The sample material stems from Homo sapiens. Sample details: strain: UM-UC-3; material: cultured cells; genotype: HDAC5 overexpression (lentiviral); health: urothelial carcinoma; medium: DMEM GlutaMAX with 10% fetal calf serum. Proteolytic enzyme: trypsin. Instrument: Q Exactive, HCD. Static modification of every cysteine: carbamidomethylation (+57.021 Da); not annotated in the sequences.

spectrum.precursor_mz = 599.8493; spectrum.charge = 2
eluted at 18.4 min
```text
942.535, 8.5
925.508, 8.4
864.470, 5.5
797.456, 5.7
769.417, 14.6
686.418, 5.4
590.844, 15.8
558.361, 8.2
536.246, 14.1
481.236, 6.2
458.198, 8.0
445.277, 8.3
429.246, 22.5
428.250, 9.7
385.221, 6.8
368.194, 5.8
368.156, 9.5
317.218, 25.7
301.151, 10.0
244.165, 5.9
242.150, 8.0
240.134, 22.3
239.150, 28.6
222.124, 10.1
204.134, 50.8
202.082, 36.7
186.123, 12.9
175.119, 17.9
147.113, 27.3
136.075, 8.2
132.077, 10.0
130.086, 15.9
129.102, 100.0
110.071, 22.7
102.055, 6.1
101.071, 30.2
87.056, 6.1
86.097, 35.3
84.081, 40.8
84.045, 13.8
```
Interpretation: QKQQQLQLGK (confidence 0.99)
Chemical formula: C51H91N17O16; Backbone bonds with an ion: 8 of 9; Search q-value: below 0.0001; Organism: Homo sapiens
Ions assigned:
* 147.113 = y1
* 204.134 = y2
* 317.218 = y3
* 445.277 = y4
* 558.361 = y5
* 686.418 = y6
* 942.535 = y8
* 385.221 = b3
* 129.102 = y1-H2O
* 130.086 = y1-NH3
* 186.123 = y2-H2O
* 428.250 = y4-NH3
* 797.456 = y7-NH3
* 925.508 = y8-NH3
* 239.150 = b2-H2O
* 240.134 = b2-NH3
* 368.194 = b3-NH3
* 864.470 = b7-H2O
* 101.071 = a1
* 590.844 = precursor-H2O^2+
* 242.150 = int(QL)
* 84.045 = imm(Q-NH3)
* 84.081 = imm(K-NH3)
* 86.097 = imm(L/I)